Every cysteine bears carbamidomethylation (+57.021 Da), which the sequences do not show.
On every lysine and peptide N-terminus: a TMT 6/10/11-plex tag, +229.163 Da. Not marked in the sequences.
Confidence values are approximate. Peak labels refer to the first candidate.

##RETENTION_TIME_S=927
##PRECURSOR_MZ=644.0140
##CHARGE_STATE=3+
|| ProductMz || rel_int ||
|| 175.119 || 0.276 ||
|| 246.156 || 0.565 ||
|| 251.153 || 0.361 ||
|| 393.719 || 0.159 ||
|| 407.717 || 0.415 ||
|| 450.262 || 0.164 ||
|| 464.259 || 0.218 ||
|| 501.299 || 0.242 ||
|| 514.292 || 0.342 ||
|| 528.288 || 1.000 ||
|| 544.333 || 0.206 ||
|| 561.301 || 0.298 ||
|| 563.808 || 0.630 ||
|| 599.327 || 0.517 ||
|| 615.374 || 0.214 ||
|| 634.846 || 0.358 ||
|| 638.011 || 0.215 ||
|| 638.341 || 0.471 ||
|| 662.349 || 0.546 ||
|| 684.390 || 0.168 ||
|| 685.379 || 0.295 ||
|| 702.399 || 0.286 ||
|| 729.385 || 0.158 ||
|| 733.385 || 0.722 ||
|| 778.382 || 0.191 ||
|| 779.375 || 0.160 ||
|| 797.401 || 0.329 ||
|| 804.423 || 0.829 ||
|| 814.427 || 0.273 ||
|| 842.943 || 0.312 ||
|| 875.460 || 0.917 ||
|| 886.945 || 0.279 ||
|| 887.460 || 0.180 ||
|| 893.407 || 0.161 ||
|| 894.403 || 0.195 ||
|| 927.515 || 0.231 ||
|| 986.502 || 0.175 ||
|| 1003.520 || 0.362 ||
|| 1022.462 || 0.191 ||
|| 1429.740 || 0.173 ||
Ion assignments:
m/z 175.119: y1 +R
m/z 246.156: y2 +A
m/z 561.301: y5 +SVE
m/z 662.349: y6 +T
m/z 733.385: y7 +A
m/z 804.423: y8 +A
m/z 875.460: y9 +A
m/z 1003.520: y10 +Q
m/z 1429.740: y14
m/z 501.299: b2 +RD
m/z 251.153: b2++
m/z 685.379: b4 +PS
m/z 814.427: b5 +E
m/z 407.717: b5++
m/z 927.515: b6 +L
m/z 464.259: b6++
m/z 528.288: b7++ +Q
m/z 563.808: b8++ +A
m/z 599.327: b9++ +A
m/z 634.846: b10++ +A
m/z 842.943: b14++
m/z 797.401: b5-NH3
m/z 638.011: parent-H2O+++
m/z 638.341: parent-NH3+++
Suggested sequence: RDPSELQAAATSVEAR - 0.99
Modifications: only the fixed ones; Elemental formula: C77[13C]4H137N24[15N]O29; Error: +4.3 ppm; Share of listed intensity explained: 77%; Bond coverage: 11 of 15; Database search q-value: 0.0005; Observed mass: 1929.020 Da

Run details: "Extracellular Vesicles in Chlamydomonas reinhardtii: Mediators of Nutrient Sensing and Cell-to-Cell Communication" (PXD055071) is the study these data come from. The sample originates from Chlamydomonas reinhardtii. Recorded for this sample: material: extracellular vesicles from culture medium. Digestion of the proteins employed trypsin. The instrument was Orbitrap Fusion, and the fragmentation method was HCD.